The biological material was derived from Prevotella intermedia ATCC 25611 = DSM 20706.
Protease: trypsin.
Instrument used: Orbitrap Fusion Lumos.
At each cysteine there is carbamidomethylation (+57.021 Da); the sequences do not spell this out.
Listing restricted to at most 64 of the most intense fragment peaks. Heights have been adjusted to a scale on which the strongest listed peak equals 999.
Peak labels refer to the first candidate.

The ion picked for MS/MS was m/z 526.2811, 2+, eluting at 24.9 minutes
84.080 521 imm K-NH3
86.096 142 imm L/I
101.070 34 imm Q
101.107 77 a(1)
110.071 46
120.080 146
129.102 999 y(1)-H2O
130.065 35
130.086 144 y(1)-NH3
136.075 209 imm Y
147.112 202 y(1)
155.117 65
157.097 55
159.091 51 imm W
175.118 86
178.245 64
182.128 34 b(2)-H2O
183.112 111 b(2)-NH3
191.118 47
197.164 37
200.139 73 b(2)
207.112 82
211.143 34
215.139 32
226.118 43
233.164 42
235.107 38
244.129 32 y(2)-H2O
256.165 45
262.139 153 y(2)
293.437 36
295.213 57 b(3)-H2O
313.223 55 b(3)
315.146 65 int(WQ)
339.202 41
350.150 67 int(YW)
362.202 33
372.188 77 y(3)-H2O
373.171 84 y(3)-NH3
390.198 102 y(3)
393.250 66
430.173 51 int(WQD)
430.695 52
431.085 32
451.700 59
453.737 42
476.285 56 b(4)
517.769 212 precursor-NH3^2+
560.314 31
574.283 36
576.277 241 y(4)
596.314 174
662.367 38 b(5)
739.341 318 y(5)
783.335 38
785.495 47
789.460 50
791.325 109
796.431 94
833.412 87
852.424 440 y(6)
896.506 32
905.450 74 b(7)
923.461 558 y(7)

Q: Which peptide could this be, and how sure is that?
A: KALYWQDK
How sure: almost certain

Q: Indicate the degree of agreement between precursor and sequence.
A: The calculated m/z equals 526.2822; accordingly, the error equals -2.1 ppm.

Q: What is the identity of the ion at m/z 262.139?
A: m/z 262.139: y(2), the last 2 residues (DK), charge 1+.